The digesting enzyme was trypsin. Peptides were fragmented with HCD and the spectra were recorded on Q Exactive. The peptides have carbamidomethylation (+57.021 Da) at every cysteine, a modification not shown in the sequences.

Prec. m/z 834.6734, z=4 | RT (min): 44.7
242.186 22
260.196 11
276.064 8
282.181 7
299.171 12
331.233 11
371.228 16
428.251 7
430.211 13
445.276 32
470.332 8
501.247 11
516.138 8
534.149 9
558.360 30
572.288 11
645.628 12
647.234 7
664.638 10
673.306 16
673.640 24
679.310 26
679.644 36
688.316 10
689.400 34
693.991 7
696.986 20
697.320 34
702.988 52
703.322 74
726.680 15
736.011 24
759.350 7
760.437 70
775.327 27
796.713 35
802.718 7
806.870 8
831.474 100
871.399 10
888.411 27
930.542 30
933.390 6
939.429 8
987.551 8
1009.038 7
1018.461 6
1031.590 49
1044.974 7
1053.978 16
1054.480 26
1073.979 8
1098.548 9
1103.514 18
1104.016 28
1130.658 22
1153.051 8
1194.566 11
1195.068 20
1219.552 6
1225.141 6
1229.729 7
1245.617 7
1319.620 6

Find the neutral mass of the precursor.
3334.664 Da, i.e. (m/z − 1.00728) × 4.

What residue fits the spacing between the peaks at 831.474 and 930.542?
Between the peaks lies a gap of 99.068, matching valine (V), for which the residue mass is 99.068.

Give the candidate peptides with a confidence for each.
1) LKEECDIPIFHDDQHGTAVVTVAAMINALK (0.99)

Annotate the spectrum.
831.47 -> y8, 703.32 -> b18+++ isotope, 760.44 -> y7, 702.99 -> b18+++, 1031.59 -> y10, 679.64 -> b17+++ isotope, 689.40 -> y6, 445.28 -> y4, 930.54 -> y9, 558.36 -> y5, 1104.02 -> b19++ isotope, 775.33 -> b6, 888.41 -> b7, 679.31 -> b17+++, 1054.48 -> b18++ isotope, 736.01 -> b19+++, 242.19 -> b2, 1130.66 -> y11, 1195.07 -> b21-NH3++, 1103.51 -> b19++, 371.23 -> b3, 1053.98 -> b18++, 430.21 -> internal AMIN, 299.17 -> internal INA, 645.63 -> b16+++, 1194.57 -> b21-H2O++, 331.23 -> y3, 260.20 -> y2, 534.15 -> internal EECD, 1098.55 -> b9, 276.06 -> internal CD, 806.87 -> b13++, 939.43 -> b15++, 1153.05 -> b20++, 1245.62 -> b10, 1229.73 -> y12, 428.25 -> y4-NH3, 802.72 -> b21+++, 1044.97 -> b18-H2O++, 1018.46 -> b17++